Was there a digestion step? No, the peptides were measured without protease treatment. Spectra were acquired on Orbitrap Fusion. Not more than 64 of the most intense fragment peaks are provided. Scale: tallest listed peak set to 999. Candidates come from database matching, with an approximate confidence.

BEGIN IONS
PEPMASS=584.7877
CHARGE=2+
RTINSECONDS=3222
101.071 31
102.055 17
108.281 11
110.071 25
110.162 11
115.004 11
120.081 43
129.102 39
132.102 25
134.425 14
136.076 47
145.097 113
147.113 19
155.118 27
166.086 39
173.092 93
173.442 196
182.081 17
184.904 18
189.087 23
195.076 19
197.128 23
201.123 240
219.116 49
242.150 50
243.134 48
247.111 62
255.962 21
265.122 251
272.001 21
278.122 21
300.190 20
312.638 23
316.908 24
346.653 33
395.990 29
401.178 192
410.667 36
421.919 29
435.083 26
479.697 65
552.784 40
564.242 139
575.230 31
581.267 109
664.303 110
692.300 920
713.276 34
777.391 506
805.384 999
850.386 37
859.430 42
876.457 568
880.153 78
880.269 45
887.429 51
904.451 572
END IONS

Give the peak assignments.
101.071	immonium Q
102.055	immonium E
136.076	immonium Y
201.123	y_2-CH4SO
242.150	internal QL
247.111	y_2-H2O
265.122	y_2
300.190	y_3-CH4SO
346.653	b_5^2
401.178	b_3
552.784	precursor-CH4SO^2
564.242	b_4
664.303	a_5
692.300	b_5
777.391	a_6
805.384	b_6
876.457	a_7
887.429	b_7-NH3
904.451	b_7

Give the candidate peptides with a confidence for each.
* REDYQLVM(ox)V, 0.99

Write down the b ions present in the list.
b3, b4, b5, b6 and b7.